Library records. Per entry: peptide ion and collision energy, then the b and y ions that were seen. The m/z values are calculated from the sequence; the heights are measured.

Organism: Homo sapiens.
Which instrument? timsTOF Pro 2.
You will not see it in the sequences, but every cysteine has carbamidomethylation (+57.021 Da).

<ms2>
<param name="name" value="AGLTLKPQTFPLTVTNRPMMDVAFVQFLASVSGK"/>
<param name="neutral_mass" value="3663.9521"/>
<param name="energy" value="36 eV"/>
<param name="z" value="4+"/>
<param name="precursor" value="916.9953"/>
<mass_to_charge>204.1343 291.1663 390.2347 477.2667 518.2953 529.3057 548.3038 577.8320 591.8295 661.3879 684.8979 784.9560 808.4564 910.5356 936.5149 1035.5834 1057.6040 1199.6165 1304.6849 1594.8536</mass_to_charge>
<intensity>884 577 715 753 845 999 615 753 838 730 845 346 223 461 853 469 338 500 69 69</intensity>
<annotation>"y2" "y3" "y4" "y5" "y10^2+" "b10^2+" "y6" "b11^2+" "y11^2+" "y7" "b13^2+" "b15^2+" "y8" "b9" "y9" "y10" "b10" "y22^2+" "y24^2+" "b29^2+"</annotation>
</ms2>

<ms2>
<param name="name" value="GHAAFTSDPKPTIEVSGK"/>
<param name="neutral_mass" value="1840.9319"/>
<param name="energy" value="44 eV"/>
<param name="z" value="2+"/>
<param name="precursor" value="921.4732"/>
<mass_to_charge>266.1248 291.1663 337.1619 390.2347 484.2303 519.2773 585.2780 672.3100 733.4091 787.3369 830.4618 1012.4847 1055.6095 1257.6685 1551.7802</mass_to_charge>
<intensity>247 319 233 110 477 158 216 323 31 999 203 182 237 175 31</intensity>
<annotation>"b3" "y3" "b4" "y4" "b5" "y5" "b6" "b7" "y7" "b8" "y8" "b10" "y10" "y12" "b15"</annotation>
</ms2>

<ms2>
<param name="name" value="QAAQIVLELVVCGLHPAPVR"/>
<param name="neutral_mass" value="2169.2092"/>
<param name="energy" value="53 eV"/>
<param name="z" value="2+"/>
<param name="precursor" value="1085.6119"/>
<mass_to_charge>512.2827 539.3300 676.3889 724.4352 853.4778 966.5619 1204.6619 1317.7460 1324.7294 1446.7886 1631.8938</mass_to_charge>
<intensity>653 724 999 260 708 967 197 582 228 338 417</intensity>
<annotation>"b5" "y5" "y6" "b7" "b8" "b9" "y11" "y12" "b12" "y13" "b15"</annotation>
</ms2>

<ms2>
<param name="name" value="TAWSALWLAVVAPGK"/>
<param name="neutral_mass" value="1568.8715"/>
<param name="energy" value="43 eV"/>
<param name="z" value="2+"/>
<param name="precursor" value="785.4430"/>
<mass_to_charge>301.1870 359.1714 372.2242 446.2034 471.2926 517.2405 570.3610 630.3246 641.3981 754.4822 816.4039 929.4880 940.5615 1000.5251 1053.6455 1099.5935 1124.6826 1198.6619 1211.7147 1397.7939</mass_to_charge>
<intensity>999 402 290 127 224 154 159 420 459 569 106 96 312 145 145 78 397 67 175 98</intensity>
<annotation>"y3" "b3" "y4" "b4" "y5" "b5" "y6" "b6" "y7" "y8" "b7" "b8" "y9" "b9" "y10" "b10" "y11" "b11" "y12" "y13"</annotation>
</ms2>

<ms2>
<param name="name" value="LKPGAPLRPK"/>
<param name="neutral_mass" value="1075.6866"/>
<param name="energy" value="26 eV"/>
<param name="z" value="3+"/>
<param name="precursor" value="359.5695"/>
<mass_to_charge>305.7054 400.2667 418.2611 467.2976 482.3085 513.3508 564.3504 610.4035 681.4406 738.4621 835.5148</mass_to_charge>
<intensity>138 80 124 43 59 237 56 604 261 999 86</intensity>
<annotation>"y5^2+" "y3" "y8^2+" "b5" "y9^2+" "y4" "b6" "y5" "y6" "y7" "y8"</annotation>
</ms2>

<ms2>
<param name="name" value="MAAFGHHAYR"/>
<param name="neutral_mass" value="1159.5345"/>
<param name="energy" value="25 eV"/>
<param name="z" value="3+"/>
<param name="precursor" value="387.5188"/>
<mass_to_charge>273.6428 274.1220 338.1823 342.1722 370.6830 409.2194 444.2172 479.7357 515.2543 546.2783 615.2708 683.3372 740.3587 887.4271 958.4642</mass_to_charge>
<intensity>408 411 141 482 472 520 999 575 331 488 401 257 575 206 129</intensity>
<annotation>"y4^2+" "b3" "y2" "y5^2+" "y6^2+" "y3" "y7^2+" "y8^2+" "y9^2+" "y4" "b6" "y5" "y6" "y7" "y8"</annotation>
</ms2>

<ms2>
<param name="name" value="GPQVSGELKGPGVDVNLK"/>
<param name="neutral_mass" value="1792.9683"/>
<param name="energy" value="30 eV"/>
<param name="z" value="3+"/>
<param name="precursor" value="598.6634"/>
<mass_to_charge>283.1401 374.2398 382.2085 449.7533 469.2405 473.3082 526.2620 554.2933 570.3428 588.3351 634.8641 661.3409 663.3748 687.4036 706.8908 744.4250 756.4250 768.3887 820.4543 824.4387 841.4778 898.4993 953.5051 1026.5942</mass_to_charge>
<intensity>427 346 465 397 188 487 235 418 359 137 563 230 538 363 999 179 653 559 606 269 457 577 218 205</intensity>
<annotation>"b3" "y3" "b4" "y9^2+" "b5" "y4" "b6" "b12^2+" "y11^2+" "y5" "y12^2+" "b14^2+" "y13^2+" "y6" "y14^2+" "y7" "y15^2+" "b8" "y16^2+" "b17^2+" "y8" "y9" "b10" "y10"</annotation>
</ms2>

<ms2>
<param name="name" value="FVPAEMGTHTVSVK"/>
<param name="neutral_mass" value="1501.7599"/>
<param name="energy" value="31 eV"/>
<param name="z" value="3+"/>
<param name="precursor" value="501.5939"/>
<mass_to_charge>247.1441 333.2133 344.1969 414.7323 415.2340 432.2816 480.2526 533.3293 544.7739 580.2924 628.8188 629.3002 670.3882 675.3171 771.4359 828.4574 959.4979 1088.5405 1159.5776 1170.5612</mass_to_charge>
<intensity>414 712 739 802 510 622 399 510 584 685 909 430 516 250 377 999 733 494 345 356</intensity>
<annotation>"b2" "y3" "b3" "y8^2+" "b4" "y4" "y9^2+" "y5" "y10^2+" "y11^2+" "y12^2+" "b12^2+" "y6" "b6" "y7" "y8" "y9" "y10" "y11" "b11"</annotation>
</ms2>

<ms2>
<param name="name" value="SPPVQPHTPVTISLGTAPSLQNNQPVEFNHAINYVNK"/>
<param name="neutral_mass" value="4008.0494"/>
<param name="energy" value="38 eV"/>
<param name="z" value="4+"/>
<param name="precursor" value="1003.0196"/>
<mass_to_charge>627.8457 727.9037 756.4145 772.8964 821.4516 842.4568 1014.9979 1072.5535 1163.5824</mass_to_charge>
<intensity>999 491 876 675 605 657 508 587 482</intensity>
<annotation>"b12^2+" "b14^2+" "b15^2+" "y13^2+" "y7" "b17^2+" "y17^2+" "y9" "y20^2+"</annotation>
</ms2>